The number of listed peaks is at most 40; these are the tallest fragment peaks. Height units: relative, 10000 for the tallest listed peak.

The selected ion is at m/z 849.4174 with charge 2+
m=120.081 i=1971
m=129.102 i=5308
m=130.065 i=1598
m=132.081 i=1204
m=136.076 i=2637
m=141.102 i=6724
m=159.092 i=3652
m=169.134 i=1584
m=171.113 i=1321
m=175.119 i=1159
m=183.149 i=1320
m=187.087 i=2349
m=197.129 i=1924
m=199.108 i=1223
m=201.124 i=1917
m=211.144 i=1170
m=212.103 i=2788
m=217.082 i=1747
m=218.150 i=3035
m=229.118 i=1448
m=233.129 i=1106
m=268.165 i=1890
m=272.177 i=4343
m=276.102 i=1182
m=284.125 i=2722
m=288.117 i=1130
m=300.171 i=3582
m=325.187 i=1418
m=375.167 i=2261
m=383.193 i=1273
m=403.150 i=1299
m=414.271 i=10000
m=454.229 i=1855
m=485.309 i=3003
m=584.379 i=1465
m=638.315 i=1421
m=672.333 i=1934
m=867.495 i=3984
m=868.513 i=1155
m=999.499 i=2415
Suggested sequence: LWTDADEPADVAPVAK [good]
Modifications: none | Calculated monoisotopic mass: 1696.8308 Da | Mass error: -6.2 ppm | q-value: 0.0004 | Protein: Coronin (AA0117_g2364, A0A177E2P5) | Order not fixed by the main ion series: L1-W2, T3-E7, P8-D10, P13-V14, A15-K16
Annotation:
y2: 218.150
y4: 414.271
y5: 485.309
y6: 584.379
y9: 867.495
b2: 300.171
y1-H2O: 129.102
y2-NH3: 201.124
a2: 272.177
internal VAP: 268.165
internal PAD: 284.125
internal TDA: 288.117
internal PADV: 383.193
internal TDAD: 403.150
internal PADVA: 454.229
W immonium: 159.092

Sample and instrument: The study profiles surface-exposed and secreted proteins of allergenic fungal conidia by trypsin shaving, comparing the Aspergillus fumigatus surface proteome across growth temperatures and germination stages, and extends the comparison to Alternaria alternata, Penicillium rubens and Cladosporium herbarum. Sample conditions: organism: Alternaria alternata; material: resting conidia. Cleaved with trypsin. Data acquired on Q Exactive.